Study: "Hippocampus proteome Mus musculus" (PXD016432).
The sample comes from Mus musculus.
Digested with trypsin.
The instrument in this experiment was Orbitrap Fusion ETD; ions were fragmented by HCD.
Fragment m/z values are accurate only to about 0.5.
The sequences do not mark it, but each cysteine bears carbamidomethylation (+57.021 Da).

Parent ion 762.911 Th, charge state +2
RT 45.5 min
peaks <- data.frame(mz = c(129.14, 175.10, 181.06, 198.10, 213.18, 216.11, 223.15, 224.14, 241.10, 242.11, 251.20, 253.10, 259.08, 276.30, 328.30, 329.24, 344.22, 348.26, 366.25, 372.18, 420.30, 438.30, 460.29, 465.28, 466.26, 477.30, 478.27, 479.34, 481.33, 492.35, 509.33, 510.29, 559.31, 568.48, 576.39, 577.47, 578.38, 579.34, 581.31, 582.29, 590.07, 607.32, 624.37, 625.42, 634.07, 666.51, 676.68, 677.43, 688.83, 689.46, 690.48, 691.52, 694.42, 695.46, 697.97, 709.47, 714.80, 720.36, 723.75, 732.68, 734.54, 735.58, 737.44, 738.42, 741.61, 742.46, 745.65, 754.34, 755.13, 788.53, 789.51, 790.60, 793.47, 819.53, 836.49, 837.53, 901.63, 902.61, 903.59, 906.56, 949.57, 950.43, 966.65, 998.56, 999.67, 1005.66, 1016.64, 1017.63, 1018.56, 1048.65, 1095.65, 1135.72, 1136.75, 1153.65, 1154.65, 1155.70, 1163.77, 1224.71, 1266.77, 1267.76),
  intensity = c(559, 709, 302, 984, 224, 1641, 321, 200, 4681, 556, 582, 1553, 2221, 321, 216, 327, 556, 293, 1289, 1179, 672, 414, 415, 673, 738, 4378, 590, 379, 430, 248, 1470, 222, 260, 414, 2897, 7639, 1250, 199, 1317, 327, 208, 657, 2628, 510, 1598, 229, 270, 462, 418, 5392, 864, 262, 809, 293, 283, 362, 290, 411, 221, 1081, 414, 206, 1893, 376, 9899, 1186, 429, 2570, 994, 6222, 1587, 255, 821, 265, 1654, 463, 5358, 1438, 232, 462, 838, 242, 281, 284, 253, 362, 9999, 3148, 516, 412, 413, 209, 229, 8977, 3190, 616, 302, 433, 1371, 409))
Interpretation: HDLLQKTLGESQR
How sure: very strong
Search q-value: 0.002
From protein: SLIT-ROBO Rho GTPase-activating protein 2 (Srgap2, Q91Z67)
Taxon: Mus musculus
Fragment assignments:
175.10	y1
253.10	b2
348.26	b3-H2O
366.25	b3
372.18	y3-H2O
576.39	y5
607.32	b5
689.46	y6
690.48	y6 isotope
694.42	y12++
819.53	b7-NH3
836.49	b7
837.53	b7 isotope
949.57	b8
950.43	b8 isotope
1135.72	b10